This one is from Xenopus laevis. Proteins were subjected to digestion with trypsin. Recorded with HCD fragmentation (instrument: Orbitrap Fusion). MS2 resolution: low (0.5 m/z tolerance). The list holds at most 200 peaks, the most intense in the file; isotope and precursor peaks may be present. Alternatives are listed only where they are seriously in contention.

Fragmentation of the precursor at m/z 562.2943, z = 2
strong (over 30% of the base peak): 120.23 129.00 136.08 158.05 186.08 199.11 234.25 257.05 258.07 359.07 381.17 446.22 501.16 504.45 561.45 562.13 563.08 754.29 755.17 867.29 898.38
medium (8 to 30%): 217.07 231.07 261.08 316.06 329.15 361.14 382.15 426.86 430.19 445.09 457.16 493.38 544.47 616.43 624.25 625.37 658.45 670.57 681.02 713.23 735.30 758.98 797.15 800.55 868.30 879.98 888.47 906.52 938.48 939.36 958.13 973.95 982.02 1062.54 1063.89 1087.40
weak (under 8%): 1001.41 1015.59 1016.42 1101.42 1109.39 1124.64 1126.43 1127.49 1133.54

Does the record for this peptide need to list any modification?
No modification to report.

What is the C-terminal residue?
Lysine, i.e. K.

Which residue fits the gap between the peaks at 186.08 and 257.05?
The observed gap, 70.97, agrees with the residue mass of alanine (A), 71.04.

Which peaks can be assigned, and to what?
234.25 y2, 381.17 y3, 754.29 y6, 867.29 y7, 938.48 y8, 186.08 b2, 257.05 b3, 501.16 b5, 129.00 y1-H2O, 158.05 a2, 382.15 y3 isotope, 755.17 y6 isotope, 868.30 y7 isotope

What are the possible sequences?
NAAIMEIFSK
Confidence in the match: 0.99

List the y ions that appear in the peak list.
y2, y3, y6, y7 and y8.

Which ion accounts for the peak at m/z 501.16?
The ion at m/z 501.16 is b5, corresponding to the first 5 residues (NAAIM), charge 1+.

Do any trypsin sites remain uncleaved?
There are none.